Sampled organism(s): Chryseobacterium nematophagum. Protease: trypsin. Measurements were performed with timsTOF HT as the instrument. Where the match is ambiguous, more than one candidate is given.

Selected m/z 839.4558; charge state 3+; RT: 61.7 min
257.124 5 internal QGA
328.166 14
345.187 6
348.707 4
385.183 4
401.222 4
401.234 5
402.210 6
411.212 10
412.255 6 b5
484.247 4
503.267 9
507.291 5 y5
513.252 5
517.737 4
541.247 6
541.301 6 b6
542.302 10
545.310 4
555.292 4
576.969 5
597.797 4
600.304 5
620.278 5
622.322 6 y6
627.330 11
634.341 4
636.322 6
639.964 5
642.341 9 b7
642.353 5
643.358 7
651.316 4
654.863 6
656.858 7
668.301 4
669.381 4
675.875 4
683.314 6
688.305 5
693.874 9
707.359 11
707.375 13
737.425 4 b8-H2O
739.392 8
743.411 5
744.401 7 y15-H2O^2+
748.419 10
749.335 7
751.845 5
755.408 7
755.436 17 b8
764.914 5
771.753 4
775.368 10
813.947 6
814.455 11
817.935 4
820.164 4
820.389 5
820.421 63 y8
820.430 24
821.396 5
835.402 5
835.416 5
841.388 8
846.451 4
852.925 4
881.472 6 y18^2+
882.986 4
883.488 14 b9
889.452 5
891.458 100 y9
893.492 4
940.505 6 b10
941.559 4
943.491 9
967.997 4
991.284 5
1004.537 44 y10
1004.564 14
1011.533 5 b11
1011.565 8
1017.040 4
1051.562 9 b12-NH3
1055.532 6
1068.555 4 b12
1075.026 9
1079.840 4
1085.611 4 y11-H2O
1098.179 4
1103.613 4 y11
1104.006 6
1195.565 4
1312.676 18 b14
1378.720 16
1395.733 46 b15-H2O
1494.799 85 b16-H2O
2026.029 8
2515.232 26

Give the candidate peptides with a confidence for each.
AAGLVETLQGAGPFTVLAPTDAAFAK
Estimated probability: 0.99

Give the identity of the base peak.
Identity of m/z 891.458: y9 - the last 9 residues (APTDAAFAK), charge 1+.

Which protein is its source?
Fasciclin domain-containing protein (D1632_11320, A0A3M7LCB4), residues 65 to 90 (other genes whose proteins hold it: 1).